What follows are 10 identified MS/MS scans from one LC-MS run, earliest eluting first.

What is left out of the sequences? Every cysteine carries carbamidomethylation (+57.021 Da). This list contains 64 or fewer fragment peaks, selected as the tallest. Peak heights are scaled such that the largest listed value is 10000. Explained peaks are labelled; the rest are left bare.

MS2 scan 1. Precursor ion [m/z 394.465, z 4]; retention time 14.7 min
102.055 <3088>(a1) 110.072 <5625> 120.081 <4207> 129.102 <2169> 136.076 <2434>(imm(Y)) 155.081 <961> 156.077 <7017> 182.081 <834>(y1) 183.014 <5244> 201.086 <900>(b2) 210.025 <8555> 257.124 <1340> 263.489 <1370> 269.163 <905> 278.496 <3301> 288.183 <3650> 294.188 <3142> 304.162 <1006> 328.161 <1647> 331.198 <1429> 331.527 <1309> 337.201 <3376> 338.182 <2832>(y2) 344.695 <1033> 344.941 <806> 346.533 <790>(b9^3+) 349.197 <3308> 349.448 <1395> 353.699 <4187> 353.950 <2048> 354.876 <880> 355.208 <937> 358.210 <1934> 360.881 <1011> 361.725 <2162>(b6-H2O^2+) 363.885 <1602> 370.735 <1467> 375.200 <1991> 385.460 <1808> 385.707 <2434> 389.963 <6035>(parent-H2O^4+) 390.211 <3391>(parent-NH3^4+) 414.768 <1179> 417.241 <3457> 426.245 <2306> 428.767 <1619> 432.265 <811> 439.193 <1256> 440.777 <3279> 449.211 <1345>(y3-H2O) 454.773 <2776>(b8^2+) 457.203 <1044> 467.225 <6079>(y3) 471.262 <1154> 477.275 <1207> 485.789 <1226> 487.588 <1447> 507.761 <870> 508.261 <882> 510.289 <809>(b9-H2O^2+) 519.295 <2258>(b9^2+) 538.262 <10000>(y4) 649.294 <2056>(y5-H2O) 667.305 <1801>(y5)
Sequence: EARVRKPAEAERY (almost certain, 99%)
Mods: none | Matched intensity: 32% | Bond coverage: 6 of 12 | Species: Homo sapiens | Precursor neutral mass: 1573.831 Da

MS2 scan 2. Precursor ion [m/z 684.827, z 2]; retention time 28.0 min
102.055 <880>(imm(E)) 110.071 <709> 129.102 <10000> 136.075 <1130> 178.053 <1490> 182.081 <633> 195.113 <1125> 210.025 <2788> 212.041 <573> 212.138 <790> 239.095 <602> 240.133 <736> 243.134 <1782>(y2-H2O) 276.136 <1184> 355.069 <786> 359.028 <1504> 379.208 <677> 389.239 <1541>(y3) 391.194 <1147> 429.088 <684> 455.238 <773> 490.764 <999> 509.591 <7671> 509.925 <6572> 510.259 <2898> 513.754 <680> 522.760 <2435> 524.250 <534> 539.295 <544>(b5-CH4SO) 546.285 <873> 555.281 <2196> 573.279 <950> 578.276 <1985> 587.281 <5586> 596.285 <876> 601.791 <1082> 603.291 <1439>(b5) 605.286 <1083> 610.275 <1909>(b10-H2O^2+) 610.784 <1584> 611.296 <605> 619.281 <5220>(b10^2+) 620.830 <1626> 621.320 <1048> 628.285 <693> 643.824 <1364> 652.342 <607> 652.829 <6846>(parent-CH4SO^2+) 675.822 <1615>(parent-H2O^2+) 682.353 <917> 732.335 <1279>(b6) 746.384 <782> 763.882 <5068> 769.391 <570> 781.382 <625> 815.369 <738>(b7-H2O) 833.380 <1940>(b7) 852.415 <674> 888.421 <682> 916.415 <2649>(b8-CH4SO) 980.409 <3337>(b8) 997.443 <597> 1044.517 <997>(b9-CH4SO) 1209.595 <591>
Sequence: RALM[Oxidation]DETM[Oxidation]KEL (almost certain, 99%)
Mods: oxidation on M4 and oxidation on M8 | Matched intensity: 29% | Bond coverage: 5 of 10 | Species: Homo sapiens | Precursor neutral mass: 1367.639 Da

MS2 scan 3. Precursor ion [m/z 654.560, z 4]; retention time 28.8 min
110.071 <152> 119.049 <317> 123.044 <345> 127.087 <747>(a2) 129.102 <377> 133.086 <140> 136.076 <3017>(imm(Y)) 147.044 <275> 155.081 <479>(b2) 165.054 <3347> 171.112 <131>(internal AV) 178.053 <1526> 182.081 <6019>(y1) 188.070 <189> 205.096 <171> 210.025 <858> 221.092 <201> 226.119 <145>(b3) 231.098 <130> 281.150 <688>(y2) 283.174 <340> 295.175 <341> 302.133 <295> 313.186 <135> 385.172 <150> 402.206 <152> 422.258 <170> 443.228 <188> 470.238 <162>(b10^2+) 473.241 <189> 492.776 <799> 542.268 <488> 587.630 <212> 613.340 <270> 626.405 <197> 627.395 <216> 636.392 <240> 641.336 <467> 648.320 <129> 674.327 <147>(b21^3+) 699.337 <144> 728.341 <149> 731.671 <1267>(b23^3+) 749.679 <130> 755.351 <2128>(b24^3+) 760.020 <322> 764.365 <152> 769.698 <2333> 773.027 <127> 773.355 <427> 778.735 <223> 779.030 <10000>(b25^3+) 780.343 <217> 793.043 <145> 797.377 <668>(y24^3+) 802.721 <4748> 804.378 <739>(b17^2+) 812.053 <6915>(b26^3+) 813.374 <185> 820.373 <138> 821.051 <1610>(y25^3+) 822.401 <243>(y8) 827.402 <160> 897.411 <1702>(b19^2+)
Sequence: GPAGERAGSRPQSPSGDADARGDAAVY (highly likely, 90%)
Mods: none | Matched intensity: 62% | Bond coverage: 10 of 26 | Species: Homo sapiens | Precursor neutral mass: 2614.211 Da

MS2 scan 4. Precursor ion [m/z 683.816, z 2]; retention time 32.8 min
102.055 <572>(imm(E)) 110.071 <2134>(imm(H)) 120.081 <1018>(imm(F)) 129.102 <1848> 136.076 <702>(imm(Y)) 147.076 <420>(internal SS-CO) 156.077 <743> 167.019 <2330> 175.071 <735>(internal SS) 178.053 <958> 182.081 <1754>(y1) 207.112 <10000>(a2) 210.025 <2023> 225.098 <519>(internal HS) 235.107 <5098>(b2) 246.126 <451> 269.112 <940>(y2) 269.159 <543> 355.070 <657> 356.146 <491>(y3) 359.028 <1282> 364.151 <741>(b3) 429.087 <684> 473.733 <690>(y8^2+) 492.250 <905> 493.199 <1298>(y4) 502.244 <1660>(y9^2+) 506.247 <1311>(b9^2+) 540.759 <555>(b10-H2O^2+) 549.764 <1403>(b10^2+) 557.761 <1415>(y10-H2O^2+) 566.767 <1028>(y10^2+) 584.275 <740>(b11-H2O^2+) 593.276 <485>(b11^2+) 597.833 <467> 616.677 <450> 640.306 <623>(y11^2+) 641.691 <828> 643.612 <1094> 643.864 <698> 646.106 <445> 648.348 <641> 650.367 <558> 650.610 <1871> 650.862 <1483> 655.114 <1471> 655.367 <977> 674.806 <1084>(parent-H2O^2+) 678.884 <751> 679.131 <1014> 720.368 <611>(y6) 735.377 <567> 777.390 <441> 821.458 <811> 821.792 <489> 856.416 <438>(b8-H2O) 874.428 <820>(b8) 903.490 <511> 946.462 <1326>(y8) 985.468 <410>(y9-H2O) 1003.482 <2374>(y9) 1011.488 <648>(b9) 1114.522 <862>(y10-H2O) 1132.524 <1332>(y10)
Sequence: SFEGPEKVHSSY (almost certain, 99%)
Mods: none | Matched intensity: 62% | Bond coverage: 9 of 11 | Species: Homo sapiens | Precursor neutral mass: 1365.617 Da

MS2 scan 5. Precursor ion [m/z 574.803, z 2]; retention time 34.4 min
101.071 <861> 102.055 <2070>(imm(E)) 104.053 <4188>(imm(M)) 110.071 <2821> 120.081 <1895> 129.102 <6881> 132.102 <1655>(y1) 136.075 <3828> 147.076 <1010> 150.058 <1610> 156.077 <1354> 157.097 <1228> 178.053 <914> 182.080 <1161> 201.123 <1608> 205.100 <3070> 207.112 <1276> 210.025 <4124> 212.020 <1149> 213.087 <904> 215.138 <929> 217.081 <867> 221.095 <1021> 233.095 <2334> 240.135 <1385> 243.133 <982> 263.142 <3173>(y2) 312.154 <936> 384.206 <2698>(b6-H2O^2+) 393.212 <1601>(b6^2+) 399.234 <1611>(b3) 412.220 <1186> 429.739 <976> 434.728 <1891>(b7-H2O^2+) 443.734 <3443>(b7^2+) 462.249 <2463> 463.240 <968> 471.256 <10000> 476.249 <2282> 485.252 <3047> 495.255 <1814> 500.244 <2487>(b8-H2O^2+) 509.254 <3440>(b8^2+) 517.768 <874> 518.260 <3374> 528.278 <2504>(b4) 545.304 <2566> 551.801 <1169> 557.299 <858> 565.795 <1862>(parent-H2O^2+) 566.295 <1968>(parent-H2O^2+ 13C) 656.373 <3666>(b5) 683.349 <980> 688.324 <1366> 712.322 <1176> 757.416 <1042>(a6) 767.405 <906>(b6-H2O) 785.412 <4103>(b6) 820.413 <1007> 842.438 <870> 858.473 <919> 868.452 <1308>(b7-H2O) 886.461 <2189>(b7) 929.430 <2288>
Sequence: RLEEKETML (almost certain, 99%)
Mods: none | Matched intensity: 36% | Bond coverage: 6 of 8 | Species: Homo sapiens | Precursor neutral mass: 1147.591 Da

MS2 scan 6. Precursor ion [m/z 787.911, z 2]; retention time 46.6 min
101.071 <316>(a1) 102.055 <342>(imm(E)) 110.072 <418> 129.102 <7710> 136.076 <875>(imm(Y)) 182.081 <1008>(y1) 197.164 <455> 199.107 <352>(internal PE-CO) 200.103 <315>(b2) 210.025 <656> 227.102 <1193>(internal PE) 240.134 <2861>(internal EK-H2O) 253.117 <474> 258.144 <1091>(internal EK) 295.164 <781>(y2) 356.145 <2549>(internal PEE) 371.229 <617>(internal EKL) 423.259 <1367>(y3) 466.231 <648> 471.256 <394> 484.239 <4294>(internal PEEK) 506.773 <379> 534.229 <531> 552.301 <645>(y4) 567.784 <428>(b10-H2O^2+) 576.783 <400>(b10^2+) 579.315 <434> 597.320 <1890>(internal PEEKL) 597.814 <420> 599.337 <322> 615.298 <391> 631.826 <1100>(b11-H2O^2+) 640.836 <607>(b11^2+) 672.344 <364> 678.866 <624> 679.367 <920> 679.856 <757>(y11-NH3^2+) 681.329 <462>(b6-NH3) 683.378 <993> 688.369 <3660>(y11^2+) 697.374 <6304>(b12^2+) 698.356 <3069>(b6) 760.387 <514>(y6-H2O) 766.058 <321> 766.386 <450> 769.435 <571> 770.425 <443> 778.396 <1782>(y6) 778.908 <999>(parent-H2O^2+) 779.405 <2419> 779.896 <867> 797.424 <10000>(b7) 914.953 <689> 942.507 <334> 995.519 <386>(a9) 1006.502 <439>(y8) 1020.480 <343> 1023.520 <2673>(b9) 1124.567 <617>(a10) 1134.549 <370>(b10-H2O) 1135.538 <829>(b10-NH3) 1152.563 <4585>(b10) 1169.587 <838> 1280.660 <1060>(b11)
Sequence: QAVRNEVPEEKLY (almost certain, 99%)
Mods: none | Matched intensity: 72% | Bond coverage: 8 of 12 | Species: Homo sapiens | Precursor neutral mass: 1573.807 Da

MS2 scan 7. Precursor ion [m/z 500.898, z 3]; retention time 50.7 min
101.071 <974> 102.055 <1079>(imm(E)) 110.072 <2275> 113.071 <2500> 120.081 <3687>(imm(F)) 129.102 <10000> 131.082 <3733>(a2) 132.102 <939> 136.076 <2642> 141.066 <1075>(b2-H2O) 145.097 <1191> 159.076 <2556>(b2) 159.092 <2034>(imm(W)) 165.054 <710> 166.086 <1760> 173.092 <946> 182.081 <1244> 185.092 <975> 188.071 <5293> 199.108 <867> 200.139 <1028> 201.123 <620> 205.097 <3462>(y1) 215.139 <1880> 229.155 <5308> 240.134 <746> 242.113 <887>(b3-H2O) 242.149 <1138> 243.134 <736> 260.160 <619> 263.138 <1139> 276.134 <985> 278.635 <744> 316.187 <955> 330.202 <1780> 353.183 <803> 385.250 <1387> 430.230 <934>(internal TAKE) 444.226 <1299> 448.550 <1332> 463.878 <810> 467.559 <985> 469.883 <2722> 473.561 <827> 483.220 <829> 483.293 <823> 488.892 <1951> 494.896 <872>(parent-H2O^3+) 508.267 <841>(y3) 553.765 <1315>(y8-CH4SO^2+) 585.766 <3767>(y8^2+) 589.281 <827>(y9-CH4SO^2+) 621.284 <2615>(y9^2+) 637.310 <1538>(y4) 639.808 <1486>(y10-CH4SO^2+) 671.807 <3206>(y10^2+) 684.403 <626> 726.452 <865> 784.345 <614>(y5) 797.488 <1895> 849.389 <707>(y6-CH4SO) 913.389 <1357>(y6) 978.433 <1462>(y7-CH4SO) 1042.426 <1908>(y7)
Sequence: GTTAKEEM[Oxidation]ERFW (almost certain, 99%)
Mods: oxidation on M8 | Matched intensity: 38% | Bond coverage: 9 of 11 | Species: Homo sapiens | Precursor neutral mass: 1499.672 Da

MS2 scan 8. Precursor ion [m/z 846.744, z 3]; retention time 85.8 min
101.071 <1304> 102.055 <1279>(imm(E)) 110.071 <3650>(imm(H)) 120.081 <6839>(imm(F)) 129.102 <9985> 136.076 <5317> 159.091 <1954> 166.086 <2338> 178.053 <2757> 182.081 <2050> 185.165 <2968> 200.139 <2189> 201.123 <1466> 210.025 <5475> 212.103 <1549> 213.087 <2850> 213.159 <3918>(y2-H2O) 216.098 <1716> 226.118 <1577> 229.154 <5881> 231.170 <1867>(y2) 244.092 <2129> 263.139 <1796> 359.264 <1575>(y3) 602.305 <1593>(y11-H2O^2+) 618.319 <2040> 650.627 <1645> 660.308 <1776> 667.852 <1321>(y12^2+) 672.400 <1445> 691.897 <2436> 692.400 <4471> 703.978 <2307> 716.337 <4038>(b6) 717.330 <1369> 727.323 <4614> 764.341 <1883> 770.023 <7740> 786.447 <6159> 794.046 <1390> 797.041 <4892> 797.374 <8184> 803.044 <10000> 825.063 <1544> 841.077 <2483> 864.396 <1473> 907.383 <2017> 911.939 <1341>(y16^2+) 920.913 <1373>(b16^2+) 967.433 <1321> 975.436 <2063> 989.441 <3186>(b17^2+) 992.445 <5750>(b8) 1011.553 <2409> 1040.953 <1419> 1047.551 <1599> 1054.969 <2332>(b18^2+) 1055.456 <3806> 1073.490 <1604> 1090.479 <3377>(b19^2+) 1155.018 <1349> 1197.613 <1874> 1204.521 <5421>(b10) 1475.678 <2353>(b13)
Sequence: RFPAEDEFPDLSAHNNHMAKVL (highly likely, 90%)
Mods: none | Matched intensity: 26% | Bond coverage: 9 of 21 | Species: Homo sapiens | Precursor neutral mass: 2537.210 Da

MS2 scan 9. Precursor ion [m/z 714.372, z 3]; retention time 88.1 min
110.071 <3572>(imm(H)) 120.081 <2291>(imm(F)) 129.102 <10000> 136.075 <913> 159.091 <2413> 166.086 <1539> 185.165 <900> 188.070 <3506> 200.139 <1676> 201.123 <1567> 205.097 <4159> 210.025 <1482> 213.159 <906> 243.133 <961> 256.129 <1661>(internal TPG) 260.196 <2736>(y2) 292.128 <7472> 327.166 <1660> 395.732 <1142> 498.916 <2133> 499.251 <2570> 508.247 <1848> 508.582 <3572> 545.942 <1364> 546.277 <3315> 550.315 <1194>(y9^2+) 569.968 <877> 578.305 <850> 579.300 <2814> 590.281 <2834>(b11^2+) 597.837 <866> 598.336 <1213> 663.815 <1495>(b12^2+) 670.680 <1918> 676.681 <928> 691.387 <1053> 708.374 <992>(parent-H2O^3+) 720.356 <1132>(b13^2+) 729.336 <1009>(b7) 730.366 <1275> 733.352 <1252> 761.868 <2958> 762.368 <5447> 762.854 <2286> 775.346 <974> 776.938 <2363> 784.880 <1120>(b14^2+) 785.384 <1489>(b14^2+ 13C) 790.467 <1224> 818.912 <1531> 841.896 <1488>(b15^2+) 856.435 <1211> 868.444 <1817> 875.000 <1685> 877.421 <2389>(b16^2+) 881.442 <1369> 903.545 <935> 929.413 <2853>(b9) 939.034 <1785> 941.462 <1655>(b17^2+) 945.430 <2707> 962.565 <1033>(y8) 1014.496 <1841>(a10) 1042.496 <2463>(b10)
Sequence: RGMTPGEAEIHFLENAKKL (highly likely, 90%)
Mods: none | Matched intensity: 27% | Bond coverage: 10 of 18 | Species: Homo sapiens | Precursor neutral mass: 2140.094 Da

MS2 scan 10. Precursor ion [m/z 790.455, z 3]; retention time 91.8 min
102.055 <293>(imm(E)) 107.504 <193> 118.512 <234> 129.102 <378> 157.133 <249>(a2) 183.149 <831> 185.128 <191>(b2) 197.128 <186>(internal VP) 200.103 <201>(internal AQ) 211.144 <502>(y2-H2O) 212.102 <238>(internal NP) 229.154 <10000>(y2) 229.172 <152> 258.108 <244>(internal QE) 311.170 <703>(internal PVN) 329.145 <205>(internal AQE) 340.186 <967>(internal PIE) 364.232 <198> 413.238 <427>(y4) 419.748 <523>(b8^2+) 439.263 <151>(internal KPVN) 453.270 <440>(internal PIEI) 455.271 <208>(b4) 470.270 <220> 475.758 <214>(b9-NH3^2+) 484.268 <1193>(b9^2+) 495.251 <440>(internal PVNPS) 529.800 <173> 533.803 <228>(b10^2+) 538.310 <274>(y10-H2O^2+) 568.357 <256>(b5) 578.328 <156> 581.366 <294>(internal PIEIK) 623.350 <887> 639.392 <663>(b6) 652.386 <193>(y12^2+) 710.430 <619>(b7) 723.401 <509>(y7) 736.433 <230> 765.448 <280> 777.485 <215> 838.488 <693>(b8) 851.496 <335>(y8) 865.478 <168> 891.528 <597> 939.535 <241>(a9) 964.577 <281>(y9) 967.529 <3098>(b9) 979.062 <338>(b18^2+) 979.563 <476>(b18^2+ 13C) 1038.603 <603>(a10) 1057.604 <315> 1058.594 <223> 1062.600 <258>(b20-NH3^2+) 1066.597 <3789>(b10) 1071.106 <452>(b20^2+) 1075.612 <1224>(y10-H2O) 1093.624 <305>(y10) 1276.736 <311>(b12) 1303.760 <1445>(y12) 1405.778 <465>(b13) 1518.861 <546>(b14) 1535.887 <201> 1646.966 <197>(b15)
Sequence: ALNRIAAQEVPIEIKPVNPSPL (almost certain, 99%)
Mods: none | Matched intensity: 86% | Bond coverage: 14 of 21 | Species: Homo sapiens | Precursor neutral mass: 2368.343 Da

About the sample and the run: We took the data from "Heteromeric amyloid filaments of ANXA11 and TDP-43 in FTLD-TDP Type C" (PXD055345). This sample is of Homo sapiens origin. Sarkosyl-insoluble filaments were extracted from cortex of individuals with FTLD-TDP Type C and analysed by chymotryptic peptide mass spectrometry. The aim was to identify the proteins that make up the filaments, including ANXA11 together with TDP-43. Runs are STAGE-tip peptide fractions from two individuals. Sarkosyl-insoluble filaments, HFIP disassembly, urea, reduction/alkylation, chymotrypsin digestion, STAGE-tip fractionation (5-60% MeCN), nanoLC C18, Q Exactive Plus, DDA top15. Recorded for this sample: material: prefrontal cortex, sarkosyl-insoluble filament extract; clinical group: FTLD-TDP type C; extract: sarkosyl-insoluble, chymotrypsin digest; fraction: 1. The protein sample was treated with chymotrypsin for digestion. The instrument in this experiment was Q Exactive Plus; ions were fragmented by HCD.